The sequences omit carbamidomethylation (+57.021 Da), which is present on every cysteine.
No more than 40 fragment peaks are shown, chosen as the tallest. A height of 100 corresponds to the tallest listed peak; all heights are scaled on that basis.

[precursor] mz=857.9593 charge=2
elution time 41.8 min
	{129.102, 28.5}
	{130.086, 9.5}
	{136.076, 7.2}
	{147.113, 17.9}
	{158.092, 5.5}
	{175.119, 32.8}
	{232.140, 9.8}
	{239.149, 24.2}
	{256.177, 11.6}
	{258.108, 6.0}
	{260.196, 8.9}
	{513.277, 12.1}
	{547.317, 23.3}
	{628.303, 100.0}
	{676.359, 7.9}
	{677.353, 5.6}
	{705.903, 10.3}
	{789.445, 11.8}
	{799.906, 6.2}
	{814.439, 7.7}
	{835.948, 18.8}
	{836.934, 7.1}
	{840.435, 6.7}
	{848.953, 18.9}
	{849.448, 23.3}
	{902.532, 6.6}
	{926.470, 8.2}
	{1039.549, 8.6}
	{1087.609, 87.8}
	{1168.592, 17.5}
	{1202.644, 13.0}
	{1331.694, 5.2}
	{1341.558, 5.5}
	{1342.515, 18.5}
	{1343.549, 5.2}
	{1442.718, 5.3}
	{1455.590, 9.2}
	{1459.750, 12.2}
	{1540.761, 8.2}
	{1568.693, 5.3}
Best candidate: VRQEDGQLLETTIGR
How sure: 50%
Runners-up: VRQEDGQILETTIGR (prob. 50%)
Fragment matches, taking the likeliest candidate: 628.303 is b5 | 1087.609 is y10 | 175.119 is y1 | 239.149 is b2-NH3 | 849.448 is prec-NH3++ | 547.317 is y5 | 848.953 is prec-H2O++ | 1168.592 is b10 | 1202.644 is y11 | 1459.750 is y13 | 513.277 is b4 | 789.445 is y7 | 256.177 is b2 | 232.140 is y2 | 1039.549 is b9 | 926.470 is b8 | 676.359 is y6 | 902.532 is y8 | 799.906 is y14-NH3++ | 258.108 is internal-QE | 158.092 is y1-NH3 | 1442.718 is y13-NH3 | 1331.694 is y12

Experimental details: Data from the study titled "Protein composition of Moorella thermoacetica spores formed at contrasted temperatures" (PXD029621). Sample source (organism): Moorella thermoacetica ATCC 39073. Spores lysed by bead beating, proteins given a short SDS-PAGE migration and in-gel trypsin digestion; nanoLC C18 75-min gradient on a Q Exactive Plus, data-dependent HCD, label-free spectral counting. Sample details: strain: ATCC 39073; material: spores; treatment: sporulation at 55 °C; medium: meat liver agar; extract: total spore protein extract. The digestion used trypsin. Peptides were fragmented with HCD and the spectra were recorded on Exactive Plus.